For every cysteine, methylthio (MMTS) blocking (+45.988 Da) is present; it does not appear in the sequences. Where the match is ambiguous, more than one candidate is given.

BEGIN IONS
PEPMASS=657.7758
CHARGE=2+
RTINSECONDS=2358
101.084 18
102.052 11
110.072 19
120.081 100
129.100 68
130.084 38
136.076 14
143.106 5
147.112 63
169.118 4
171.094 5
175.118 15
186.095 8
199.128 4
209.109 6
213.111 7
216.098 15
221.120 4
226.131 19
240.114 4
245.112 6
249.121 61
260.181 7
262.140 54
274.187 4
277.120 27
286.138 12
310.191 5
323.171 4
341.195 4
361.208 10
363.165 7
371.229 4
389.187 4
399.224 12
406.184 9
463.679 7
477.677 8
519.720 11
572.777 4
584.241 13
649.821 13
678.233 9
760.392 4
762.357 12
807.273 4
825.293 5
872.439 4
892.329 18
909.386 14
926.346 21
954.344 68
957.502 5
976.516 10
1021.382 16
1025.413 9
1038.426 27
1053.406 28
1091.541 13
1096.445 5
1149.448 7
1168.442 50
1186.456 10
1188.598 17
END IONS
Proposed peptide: FEECRNEVDK
Probability: 0.99
Other contenders: none
Mods: only the fixed ones
Formula: C53H83N15O20S2
Calculated monoisotopic mass: 1313.5380 Da
Precursor mass error: -0.7 ppm
Bonds covered: 8 of 9
Measured neutral mass: 1313.537 Da
Order taken from the database: R5-N6
Annotation: y1 (147.112), y2 (262.140), y3 (361.208), y6 (760.392), y7 (909.386), y8 (1038.426), y8 2+ (519.720), y9 2+ (584.241), b2 (277.120), b6 (825.293), b7 (954.344), b7 2+ (477.677), b8 (1053.406), b9 (1168.442), y1-NH3 (130.084), y2-NH3 (245.112), y9-H2O (1149.448), a2 (249.121), a7 (926.346), a8 (1025.413), Imm-F (120.081)

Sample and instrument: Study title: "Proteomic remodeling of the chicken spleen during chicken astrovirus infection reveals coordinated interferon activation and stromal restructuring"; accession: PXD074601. Biological source: Gallus gallus. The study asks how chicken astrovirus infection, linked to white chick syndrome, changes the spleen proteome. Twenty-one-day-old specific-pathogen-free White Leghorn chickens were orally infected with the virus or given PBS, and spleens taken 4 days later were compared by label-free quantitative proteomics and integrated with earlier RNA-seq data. Sample conditions: strain: specific-pathogen-free White Leghorn; material: spleen; time: 4 days post-infection. Digestion enzyme: trypsin. Measurements were performed with Q Exactive as the instrument.